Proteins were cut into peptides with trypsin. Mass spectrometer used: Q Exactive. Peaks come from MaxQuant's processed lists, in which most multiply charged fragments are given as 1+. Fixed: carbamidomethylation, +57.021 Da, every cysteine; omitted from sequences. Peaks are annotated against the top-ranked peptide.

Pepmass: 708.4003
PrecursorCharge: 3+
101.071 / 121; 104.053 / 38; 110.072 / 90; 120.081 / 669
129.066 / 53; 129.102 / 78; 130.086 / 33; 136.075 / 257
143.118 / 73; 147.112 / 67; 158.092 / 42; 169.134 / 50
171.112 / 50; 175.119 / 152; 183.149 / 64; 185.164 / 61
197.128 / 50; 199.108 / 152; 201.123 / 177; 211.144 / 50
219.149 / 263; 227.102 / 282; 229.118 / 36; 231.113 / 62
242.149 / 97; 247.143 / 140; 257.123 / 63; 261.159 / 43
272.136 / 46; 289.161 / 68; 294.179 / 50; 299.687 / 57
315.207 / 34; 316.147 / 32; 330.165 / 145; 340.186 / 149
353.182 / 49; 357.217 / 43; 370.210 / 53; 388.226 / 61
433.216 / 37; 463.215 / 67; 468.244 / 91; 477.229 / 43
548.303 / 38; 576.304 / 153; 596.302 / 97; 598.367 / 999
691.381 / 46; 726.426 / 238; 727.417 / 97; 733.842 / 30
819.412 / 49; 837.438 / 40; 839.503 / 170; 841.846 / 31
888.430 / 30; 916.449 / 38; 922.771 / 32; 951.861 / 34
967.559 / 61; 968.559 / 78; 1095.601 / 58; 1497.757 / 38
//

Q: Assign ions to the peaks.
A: 175.119 = y1, 289.161 = y2, 388.226 = y3, 598.367 = y5, 299.687 = y5++, 726.426 = y6, 839.503 = y7, 967.559 = y8, 247.143 = b2, 463.215 = b4, 576.304 = b5, 158.092 = y1-NH3, 272.136 = y2-NH3, 219.149 = a2, 548.303 = a5, 183.149 = internal-IP-CO, 199.108 = internal-PE-CO, 201.123 = internal-VT, 211.144 = internal-IP, 227.102 = internal-PE, 229.118 = internal-DL, 242.149 = internal-LQ, 257.123 = internal-QQ, 316.147 = internal-VTD, 330.165 = internal-TDL, 340.186 = internal-IPE, 370.210 = internal-LQQ, 468.244 = internal-PELQ, 596.302 = internal-PELQQ, 101.071 = Imm-Q, 120.081 = Imm-F

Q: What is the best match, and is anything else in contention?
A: FVTDLIPELQQLQPLVNR
Assignment confidence: high, 99%
Alternative assignments: n/a

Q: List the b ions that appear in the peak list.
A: b2, b4 and b5.

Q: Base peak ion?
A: What appears at m/z 598.367 is y5, namely the last 5 residues (PLVNR), charge 1+.